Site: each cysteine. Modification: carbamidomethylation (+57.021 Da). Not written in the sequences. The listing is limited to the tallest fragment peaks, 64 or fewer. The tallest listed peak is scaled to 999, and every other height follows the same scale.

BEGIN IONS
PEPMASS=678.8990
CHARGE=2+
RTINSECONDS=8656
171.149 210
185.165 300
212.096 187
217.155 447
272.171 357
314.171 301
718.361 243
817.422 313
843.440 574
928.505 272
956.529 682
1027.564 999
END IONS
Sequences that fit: {"VPIPCYLIALVV": "highly likely"}
Elemental formula: C66H109N13O15S | Theoretical neutral mass: 1355.7887 Da | Share of listed intensity explained: 60% | Bonds covered: 4 of 11 | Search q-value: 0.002 | Observed mass: 1355.783 Da | Peptide ends: one end was not made by the enzyme
Interpreted peaks:
ion	m/z
y2	217.16
b7	843.44
b8	956.53
b9	1027.56
int(PCYLIA)	718.36

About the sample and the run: Source species: Cricetulus griseus. Sample details: strain: CHO-K1 (monoclonal antibody producing); material: cells; medium: SFM-II; treatment: temperature shift to 31 °C. The peptides result from digestion with trypsin. Spectra were recorded on Orbitrap Eclipse using HCD fragmentation.